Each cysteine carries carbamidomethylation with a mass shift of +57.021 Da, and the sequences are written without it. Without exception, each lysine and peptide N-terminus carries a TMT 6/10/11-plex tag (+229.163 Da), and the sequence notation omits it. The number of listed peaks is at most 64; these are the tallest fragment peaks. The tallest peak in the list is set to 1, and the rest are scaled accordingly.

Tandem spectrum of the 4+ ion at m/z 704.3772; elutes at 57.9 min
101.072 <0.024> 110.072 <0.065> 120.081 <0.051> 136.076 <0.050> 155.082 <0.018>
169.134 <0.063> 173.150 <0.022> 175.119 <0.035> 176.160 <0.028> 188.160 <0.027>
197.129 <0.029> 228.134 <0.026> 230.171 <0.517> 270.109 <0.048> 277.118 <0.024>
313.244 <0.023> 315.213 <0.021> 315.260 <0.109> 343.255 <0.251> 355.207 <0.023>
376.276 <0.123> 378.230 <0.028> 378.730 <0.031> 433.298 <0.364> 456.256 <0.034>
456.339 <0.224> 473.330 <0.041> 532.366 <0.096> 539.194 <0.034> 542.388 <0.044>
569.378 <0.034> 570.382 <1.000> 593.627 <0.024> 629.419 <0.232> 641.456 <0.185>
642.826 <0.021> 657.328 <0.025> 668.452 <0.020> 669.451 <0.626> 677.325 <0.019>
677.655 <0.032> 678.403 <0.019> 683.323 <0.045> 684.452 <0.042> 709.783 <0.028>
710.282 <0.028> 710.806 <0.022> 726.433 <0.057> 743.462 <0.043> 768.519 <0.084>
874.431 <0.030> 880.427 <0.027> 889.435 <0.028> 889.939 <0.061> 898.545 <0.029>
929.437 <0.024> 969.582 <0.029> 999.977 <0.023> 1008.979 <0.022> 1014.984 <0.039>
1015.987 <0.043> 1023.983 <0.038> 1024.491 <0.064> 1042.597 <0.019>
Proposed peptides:
- IINVVPGDSGVYSFEVQNPVGK + a potassium ion in place of a proton (+37.956 Da) (site open) (good)
From protein: Titin (Ttn, A2ASS6)
Position in protein: 8533-8554
Protein's organism: Mus musculus
Precursor neutral mass: 2813.480 Da
Assigned peaks:
101.072: imm(Q)
120.081: imm(F)
136.076: imm(Y)
155.082: int(PG)
169.134: int(VP-CO)
197.129: int(VP)
228.134: int(IN)
230.171: tag ion
270.109: int(PGD)
315.213: y4^2
315.260: a1
343.255: b1
376.276: y1
433.298: y2
456.339: b2
532.366: y3
542.388: a3
570.382: b3
629.419: y4
641.456: a4
642.826: y9^2
669.451: b4
726.433: y5-NH3
743.462: y5
768.519: b5
880.427: y14-H2O^2
889.435: y14^2
1014.984: y17-H2O^2
1023.983: y17^2
1024.491: y17^2 M+1

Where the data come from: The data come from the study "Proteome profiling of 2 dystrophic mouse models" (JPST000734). The sample under study is from Mus musculus. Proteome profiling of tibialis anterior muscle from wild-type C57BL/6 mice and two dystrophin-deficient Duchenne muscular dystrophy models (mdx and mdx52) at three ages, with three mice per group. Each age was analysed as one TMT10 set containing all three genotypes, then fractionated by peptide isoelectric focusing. The sample: strain: C57BL/6 background; material: tibialis anterior muscle; health: mixed: healthy and Duchenne muscular dystrophy models; time: 16 weeks of age; multiplexed genotypes: wild type, mdx, mdx52 (3 mice each); fraction: IEF fraction 57. Protease for the digest: trypsin. Mass spectrometer Q Exactive, fragmentation HCD.